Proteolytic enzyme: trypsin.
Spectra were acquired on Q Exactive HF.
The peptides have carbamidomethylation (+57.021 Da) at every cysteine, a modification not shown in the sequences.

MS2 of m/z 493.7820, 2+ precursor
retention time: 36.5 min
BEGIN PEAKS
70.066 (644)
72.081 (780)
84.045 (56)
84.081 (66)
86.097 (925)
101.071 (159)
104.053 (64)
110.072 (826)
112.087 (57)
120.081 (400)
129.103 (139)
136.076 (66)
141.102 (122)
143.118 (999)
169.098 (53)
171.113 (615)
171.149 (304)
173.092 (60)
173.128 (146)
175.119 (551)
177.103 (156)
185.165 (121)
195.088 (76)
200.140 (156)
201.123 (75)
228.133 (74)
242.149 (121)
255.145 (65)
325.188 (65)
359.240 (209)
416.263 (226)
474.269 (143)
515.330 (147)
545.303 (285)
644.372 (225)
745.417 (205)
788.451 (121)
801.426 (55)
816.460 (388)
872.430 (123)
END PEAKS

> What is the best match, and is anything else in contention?
AVATVADLAR
Reliability: probable, 90%

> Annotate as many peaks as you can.
72.081	imm(V)
86.097	imm(L/I)
112.087	imm(R-17)
143.118	a2
171.113	b2
173.092	int AT
173.128	int TV-28
175.119	y1
201.123	int TV
242.149	b3
325.188	b4-18
359.240	y3
474.269	y4
545.303	y5
644.372	y6
745.417	y7
816.460	y8

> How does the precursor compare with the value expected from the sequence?
The computed m/z is 493.7851; the error is therefore -6.3 ppm.

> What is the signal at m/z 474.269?
The identity of the m/z 474.269 peak is y4: the last 4 residues (DLAR), charge 1+.